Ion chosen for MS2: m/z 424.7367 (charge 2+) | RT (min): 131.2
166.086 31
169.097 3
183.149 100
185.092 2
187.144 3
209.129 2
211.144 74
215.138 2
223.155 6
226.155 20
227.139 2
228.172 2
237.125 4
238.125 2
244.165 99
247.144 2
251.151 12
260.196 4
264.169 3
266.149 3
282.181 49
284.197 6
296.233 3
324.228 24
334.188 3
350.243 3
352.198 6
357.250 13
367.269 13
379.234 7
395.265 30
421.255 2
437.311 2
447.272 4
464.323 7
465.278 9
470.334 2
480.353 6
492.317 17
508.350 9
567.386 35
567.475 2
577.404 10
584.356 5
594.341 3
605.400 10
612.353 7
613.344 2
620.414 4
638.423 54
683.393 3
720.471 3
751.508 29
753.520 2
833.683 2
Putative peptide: HLTLFAF
How sure: likely
Observed mass: 847.459 Da
Peak identities: y1+ = 166.09; a2+ = 223.16; y2+ = 237.13; b2+ = 251.15; b3-H2O+ = 334.19; b3+ = 352.20; b4-H2O+ = 447.27; b4+ = 465.28; a5+ = 584.36; b5-H2O+ = 594.34; b5+ = 612.35; b6+ = 683.39

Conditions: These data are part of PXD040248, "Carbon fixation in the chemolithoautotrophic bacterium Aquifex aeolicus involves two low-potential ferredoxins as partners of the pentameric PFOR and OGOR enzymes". The sample was taken from Aquifex aeolicus. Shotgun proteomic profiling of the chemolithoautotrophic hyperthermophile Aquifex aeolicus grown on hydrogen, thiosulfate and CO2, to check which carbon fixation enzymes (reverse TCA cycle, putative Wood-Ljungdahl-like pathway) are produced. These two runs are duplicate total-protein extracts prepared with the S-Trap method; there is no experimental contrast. Recorded for this sample: strain: VF5; material: cells; medium: SME mineral medium with thiosulfate under H2/CO2; time: late exponential phase; extract: total protein extract (5% SDS), S-Trap digestion. Protease used: trypsin. Run on Q Exactive, fragmented with HCD.